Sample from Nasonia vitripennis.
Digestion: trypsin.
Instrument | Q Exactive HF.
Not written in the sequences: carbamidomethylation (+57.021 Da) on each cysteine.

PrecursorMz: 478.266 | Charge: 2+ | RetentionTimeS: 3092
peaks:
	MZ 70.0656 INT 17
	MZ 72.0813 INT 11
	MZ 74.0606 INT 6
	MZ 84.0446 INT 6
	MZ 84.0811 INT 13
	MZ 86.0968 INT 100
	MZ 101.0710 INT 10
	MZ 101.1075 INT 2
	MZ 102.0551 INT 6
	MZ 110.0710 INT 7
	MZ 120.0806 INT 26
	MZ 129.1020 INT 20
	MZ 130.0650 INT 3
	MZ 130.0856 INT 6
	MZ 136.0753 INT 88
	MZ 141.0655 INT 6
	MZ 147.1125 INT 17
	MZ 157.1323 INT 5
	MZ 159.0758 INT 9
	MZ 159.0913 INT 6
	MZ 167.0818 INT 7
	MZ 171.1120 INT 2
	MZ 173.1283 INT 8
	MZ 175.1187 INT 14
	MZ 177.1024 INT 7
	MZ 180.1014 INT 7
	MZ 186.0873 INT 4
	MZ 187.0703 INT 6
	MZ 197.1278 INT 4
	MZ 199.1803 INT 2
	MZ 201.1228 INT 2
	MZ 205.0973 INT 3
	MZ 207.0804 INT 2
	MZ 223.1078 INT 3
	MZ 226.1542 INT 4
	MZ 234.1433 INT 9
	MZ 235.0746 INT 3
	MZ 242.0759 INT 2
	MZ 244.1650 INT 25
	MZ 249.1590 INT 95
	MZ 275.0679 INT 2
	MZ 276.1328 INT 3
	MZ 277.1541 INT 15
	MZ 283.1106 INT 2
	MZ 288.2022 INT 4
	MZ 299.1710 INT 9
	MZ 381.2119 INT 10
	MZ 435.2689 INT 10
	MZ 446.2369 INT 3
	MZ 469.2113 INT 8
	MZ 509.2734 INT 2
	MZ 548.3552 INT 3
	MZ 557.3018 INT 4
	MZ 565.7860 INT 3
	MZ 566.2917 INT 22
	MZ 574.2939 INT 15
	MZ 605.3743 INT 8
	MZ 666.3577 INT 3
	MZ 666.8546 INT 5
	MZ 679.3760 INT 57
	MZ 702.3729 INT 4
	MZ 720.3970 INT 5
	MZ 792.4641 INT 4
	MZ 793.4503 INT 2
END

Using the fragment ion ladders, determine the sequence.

The precursor m/z of 478.266 at charge 2+ translates to a neutral mass of 954.517 Da.

y ladder, read from the C-terminal end, beginning with water plus a proton (19.018):
y1 147.1125: +128.0947 = K
y2 234.1433: +87.0308 = S
y3 381.2119: +147.0686 = F
y4 509.2734: +128.0615 = Q
y5 566.2917: +57.0183 = G
y6 679.3760: +113.0843 = L/I
y7 792.4641: +113.0881 = L/I
What is left from the last y ion to MH+: 163.06 = Y

The peptide assignment is YILGQFSK, for which the calculated mass is 954.517 Da. The steps do not tell L from I, so the letters chosen there are not shown by the ladders.

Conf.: firm
Assignments:
84.0446 → imm. Q-NH3
84.0811 → imm. K-NH3
86.0968 → imm. L/I
101.0710 → imm. Q
101.1075 → imm. K
120.0806 → imm. F
129.1020 → y1-H2O
130.0856 → y1-NH3
136.0753 → imm. Y
147.1125 → y1
171.1120 → internal-LG
186.0873 → internal-GQ
234.1433 → y2
249.1590 → a2
276.1328 → internal-QF
277.1541 → b2
299.1710 → internal-LGQ
381.2119 → y3
446.2369 → internal-LGQF
509.2734 → y4
557.3018 → b5-H2O
566.2917 → y5
679.3760 → y6
792.4641 → y7